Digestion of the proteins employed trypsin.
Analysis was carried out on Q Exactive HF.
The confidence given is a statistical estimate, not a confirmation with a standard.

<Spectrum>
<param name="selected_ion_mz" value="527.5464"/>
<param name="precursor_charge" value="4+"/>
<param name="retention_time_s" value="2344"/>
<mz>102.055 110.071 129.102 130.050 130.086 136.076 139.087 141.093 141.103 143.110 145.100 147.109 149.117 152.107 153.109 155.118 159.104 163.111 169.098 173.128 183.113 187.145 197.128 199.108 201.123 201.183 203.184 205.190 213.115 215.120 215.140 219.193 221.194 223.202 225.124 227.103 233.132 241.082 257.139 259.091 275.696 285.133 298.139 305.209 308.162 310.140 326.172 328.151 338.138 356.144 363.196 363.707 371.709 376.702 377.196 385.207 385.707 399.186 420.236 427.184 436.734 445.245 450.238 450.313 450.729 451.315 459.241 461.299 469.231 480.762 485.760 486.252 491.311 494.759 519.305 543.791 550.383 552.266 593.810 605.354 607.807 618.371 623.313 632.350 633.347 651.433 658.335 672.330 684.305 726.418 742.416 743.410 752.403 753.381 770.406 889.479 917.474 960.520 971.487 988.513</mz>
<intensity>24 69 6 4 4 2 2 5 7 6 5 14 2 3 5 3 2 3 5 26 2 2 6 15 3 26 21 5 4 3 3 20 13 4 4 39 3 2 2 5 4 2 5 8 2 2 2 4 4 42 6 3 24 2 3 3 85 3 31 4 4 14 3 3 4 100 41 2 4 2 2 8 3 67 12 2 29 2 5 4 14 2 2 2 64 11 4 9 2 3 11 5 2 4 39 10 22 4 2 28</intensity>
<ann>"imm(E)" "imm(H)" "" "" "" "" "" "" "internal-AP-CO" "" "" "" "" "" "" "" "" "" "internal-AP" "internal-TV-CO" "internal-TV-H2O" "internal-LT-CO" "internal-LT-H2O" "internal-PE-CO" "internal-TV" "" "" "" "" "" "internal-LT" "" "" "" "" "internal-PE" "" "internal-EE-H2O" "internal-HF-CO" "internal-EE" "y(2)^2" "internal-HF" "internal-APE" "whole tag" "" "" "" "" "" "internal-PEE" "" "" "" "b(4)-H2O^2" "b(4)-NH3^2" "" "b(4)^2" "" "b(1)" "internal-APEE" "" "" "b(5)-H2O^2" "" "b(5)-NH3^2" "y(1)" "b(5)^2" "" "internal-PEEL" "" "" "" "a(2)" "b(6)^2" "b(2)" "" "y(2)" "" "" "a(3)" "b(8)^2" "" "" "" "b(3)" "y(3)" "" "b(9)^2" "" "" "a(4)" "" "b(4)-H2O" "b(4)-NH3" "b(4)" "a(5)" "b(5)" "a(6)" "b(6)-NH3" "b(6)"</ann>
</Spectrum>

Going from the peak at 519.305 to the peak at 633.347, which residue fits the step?
A difference of 114.042 is observed; it matches asparagine (N), residue mass 114.043.

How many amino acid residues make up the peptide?
Residue count: 13.

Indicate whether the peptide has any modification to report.
Yes, the peptide has an iTRAQ 8-plex tag on the N-terminus and an iTRAQ 8-plex tag on K13.

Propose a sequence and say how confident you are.
(itraq8)-DVNHFAPEELTVK(itraq8) (very high)

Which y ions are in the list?
y1, y2 and y3.

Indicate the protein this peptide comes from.
SHSP domain-containing protein (A0A8C2S7Y3), residues 96 to 108; number of other genes with the same peptide: 5.

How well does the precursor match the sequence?
Computed m/z 527.5465, giving -0.3 ppm error.